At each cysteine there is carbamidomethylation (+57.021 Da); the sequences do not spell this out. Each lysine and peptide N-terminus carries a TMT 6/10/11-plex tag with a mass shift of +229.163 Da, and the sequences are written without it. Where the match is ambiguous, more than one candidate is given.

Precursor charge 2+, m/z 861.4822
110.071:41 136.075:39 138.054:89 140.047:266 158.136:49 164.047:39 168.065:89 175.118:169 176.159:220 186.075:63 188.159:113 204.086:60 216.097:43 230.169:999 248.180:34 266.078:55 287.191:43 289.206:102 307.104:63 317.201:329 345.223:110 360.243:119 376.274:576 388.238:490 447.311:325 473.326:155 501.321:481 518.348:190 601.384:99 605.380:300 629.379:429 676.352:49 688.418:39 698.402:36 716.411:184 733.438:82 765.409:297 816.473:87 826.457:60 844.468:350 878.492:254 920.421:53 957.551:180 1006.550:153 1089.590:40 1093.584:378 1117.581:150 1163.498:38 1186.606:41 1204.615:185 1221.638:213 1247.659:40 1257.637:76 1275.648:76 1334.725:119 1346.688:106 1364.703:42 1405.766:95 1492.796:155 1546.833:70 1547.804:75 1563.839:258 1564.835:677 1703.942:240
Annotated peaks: 376.274 -> y1; 447.311 -> y2; 518.348 -> y3; 605.380 -> y4; 765.409 -> y5; 878.492 -> y6; 1006.550 -> y7; 1093.584 -> y8; 1221.638 -> y9; 1334.725 -> y10; 1405.766 -> y11; 317.201 -> b1; 388.238 -> b2; 501.321 -> b3; 629.379 -> b4; 716.411 -> b5; 844.468 -> b6; 957.551 -> b7; 1117.581 -> b8; 1204.615 -> b9; 1275.648 -> b10; 1346.688 -> b11; 698.402 -> b5-H2O; 826.457 -> b6-H2O; 1186.606 -> b9-H2O; 1257.637 -> b10-H2O; 289.206 -> a1; 360.243 -> a2; 473.326 -> a3; 601.384 -> a4; 688.418 -> a5; 816.473 -> a6; 1089.590 -> a8; 1247.659 -> a10; 216.097 -> int. QS; 230.169 -> intact tag
First choice: SALQSQLCSAAK (near certain)
Calculated monoisotopic mass: 1720.9548 Da | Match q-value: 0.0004 | Neutral mass: 1720.950 Da | Order not fixed by the main ion series: none

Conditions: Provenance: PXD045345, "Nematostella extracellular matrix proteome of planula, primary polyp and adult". The sample is from Nematostella vectensis. Experimental condition: material: decellularized mesoglea (extracellular matrix). The proteins underwent trypsin digestion. Acquired on Q Exactive.